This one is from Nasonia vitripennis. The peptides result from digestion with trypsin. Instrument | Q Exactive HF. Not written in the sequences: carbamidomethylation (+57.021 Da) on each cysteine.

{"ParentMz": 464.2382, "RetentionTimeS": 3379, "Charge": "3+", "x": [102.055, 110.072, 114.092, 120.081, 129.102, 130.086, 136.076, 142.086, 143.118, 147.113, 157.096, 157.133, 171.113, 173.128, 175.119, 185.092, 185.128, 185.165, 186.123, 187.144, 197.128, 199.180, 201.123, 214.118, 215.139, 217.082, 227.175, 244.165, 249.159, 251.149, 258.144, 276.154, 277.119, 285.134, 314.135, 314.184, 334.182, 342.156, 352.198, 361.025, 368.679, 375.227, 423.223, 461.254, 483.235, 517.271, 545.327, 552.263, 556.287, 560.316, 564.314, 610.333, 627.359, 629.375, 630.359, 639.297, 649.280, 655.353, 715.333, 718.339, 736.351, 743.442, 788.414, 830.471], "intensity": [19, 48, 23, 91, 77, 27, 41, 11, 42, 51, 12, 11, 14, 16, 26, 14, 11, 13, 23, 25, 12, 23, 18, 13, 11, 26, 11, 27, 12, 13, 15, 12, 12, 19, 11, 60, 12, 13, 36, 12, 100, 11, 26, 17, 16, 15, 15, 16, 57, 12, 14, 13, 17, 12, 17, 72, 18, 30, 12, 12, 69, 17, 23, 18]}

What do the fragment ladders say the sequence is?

Converting the precursor at m/z 464.2382 (3+) to neutral mass gives 1389.693 Da.

Take water plus a proton (19.018) as the start and read the y series from the C-terminus:
y1 147.113: +128.095 = K
y2 276.154: +129.041 = E
y3 423.223: +147.069 = F
y4 552.263: +129.040 = E
y5 639.297: +87.034 = S
y6 736.351: +97.054 = P
Mass difference, last y ion to MH+: 654.35 = a gap that this step does not resolve

b series read N-terminus first; origin at a proton (1.007):
b2 215.139: +214.132 = a gap, perhaps L/I + T
b3 352.198: +137.059 = H
b5 556.287: +204.089 = a gap, perhaps F + G
b6 655.353: +99.066 = V

Reading, N- to C-terminus: <214.132>H<204.089>VPSEFEK (unresolved stretches are given as masses).

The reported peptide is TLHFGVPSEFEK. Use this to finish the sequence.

214.132: TL, 214.132 by calculation
204.089: FG, 204.090 by calculation
The whole peptide comes to 1389.693 Da, against 1389.693 measured.

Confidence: 99%
Interpreted peaks:
- Imm-E, 102.06
- Imm-H, 110.07
- Imm-F, 120.08
- y1-H2O, 129.10
- y1-NH3, 130.09
- y1, 147.11
- GV internal, 157.10
- PS internal, 185.09
- a2, 187.14
- b2-H2O, 197.13
- b2, 215.14
- SE internal, 217.08
- LH internal, 251.15
- y2-H2O, 258.14
- y2, 276.15
- EF internal, 277.12
- HF internal, 285.13
- PSE internal, 314.14
- HFG internal, 342.16
- b3, 352.20
- y6^2, 368.68
- y3, 423.22
- y4, 552.26
- b5, 556.29
- a6, 627.36
- y5, 639.30
- b6, 655.35
- y6-H2O, 718.34
- y6, 736.35